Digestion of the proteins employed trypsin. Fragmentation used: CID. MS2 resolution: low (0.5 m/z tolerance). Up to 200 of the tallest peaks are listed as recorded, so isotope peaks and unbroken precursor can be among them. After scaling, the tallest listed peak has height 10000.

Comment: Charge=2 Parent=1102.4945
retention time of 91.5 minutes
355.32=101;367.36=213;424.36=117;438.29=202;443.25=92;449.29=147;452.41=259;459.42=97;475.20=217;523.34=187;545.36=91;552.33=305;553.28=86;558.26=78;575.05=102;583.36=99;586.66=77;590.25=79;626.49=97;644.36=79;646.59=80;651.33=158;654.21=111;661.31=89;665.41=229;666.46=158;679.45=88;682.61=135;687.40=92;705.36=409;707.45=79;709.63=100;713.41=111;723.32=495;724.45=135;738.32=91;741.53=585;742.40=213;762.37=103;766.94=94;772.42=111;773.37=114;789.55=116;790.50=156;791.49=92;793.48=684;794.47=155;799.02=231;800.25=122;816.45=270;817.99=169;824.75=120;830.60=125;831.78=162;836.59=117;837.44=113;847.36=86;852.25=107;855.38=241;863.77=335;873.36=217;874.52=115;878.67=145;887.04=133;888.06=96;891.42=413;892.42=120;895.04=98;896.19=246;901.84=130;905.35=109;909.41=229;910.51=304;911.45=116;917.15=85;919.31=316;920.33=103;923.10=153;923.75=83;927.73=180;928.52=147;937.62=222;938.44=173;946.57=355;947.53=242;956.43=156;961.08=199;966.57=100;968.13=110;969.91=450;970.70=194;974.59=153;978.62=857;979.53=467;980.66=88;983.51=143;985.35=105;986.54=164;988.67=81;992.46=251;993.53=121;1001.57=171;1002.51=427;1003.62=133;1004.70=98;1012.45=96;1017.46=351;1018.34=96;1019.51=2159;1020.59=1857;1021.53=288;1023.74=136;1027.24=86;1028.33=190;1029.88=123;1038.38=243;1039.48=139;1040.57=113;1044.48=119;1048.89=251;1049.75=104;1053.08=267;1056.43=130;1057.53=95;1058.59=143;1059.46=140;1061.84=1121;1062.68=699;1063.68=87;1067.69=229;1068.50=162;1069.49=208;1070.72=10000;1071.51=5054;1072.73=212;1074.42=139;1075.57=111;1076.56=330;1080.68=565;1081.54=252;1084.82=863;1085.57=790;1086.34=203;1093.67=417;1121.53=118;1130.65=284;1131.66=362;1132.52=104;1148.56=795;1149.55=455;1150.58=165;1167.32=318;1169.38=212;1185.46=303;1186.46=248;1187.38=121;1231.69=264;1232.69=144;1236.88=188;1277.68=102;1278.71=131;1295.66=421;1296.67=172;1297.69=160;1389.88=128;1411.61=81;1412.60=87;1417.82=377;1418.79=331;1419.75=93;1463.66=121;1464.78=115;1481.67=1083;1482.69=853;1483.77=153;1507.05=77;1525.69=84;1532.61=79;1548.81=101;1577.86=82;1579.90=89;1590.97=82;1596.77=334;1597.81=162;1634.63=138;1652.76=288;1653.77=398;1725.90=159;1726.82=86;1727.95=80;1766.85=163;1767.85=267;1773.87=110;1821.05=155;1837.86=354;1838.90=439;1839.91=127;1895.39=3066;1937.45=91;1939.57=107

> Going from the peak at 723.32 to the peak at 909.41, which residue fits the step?
That is a gap of 186.09, so it matches tryptophan (W) (residue mass 186.08).

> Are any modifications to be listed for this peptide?
Yes (oxidation on M8).

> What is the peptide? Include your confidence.
#1 TFTEEDWM(+15.99)EPEKLNAYGK | 0.99

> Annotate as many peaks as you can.
mz,ion
1019.51,y9
1481.67,y12
978.62,y16 2+
1482.69,y12 13C
1148.56,y10
793.48,y7
741.53,y12 2+
723.32,b6
1149.55,y10 13C
1002.51,y9-NH3
1295.66,y11
1093.67,parent-H2O 2+
891.42,b7-H2O
705.36,b6-H2O
1131.66,y10-NH3
1596.77,y13
552.33,y5
1185.46,b9
1652.76,b13
1130.65,y10-H2O
1186.46,b9 13C
1038.38,b8-H2O
799.02,y13 2+
909.41,b7
665.41,y6
438.29,y4
1296.67,y11 13C
1597.81,y13 13C
794.47,y7 13C
1039.48,b8-H2O 13C
724.45,b6 13C
1003.62,y9-NH3 13C
892.42,b7-H2O 13C
1132.52,y10-NH3 13C
553.28,y5 13C

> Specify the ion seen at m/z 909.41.
You are looking at b7 at m/z 909.41, which corresponds to the first 7 residues (TFTEEDW), charge 1+.

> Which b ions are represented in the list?
b6, b7, b9 and b13.

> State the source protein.
EF-hand domain-containing protein (A0A8W8IG65), residues 368 to 385 (other genes whose proteins hold it: 4).